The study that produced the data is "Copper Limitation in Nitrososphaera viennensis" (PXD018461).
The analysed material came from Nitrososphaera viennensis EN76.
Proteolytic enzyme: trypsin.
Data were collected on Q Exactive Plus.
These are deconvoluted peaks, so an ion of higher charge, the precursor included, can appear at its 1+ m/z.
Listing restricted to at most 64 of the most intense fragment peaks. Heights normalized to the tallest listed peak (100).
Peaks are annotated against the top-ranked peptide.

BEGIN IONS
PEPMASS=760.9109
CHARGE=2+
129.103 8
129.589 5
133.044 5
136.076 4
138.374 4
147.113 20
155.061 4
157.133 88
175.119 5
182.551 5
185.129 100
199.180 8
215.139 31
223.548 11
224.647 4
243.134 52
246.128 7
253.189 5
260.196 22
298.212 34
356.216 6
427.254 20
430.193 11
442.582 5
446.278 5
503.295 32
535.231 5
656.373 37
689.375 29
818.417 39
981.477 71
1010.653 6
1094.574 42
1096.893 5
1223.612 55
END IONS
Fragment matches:
147.113 → y1 +K
260.196 → y2 +I
446.278 → y3 +W
503.295 → y4 +G
689.375 → y5 +W
818.417 → y6 +E
981.477 → y7 +Y
1094.574 → y8 +L
1223.612 → y9 +E
185.129 → b2 +AL
298.212 → b3 +I
427.254 → b4 +E
129.103 → y1-H2O
157.133 → a2
215.139 → internal IE-CO
243.134 → internal IE
356.216 → internal LIE
136.076 → Imm-Y
Interpretation: ALIELYEWGWIK
ID confidence: very high, 99%
Theoretical neutral mass: 1519.8075 Da; Share of listed intensity explained: 83%; Cleavages seen: 10 of 11; Protein: Threonine synthase (thrC1, A0A060HD60); Position in protein: 275-286; Species: Nitrososphaera viennensis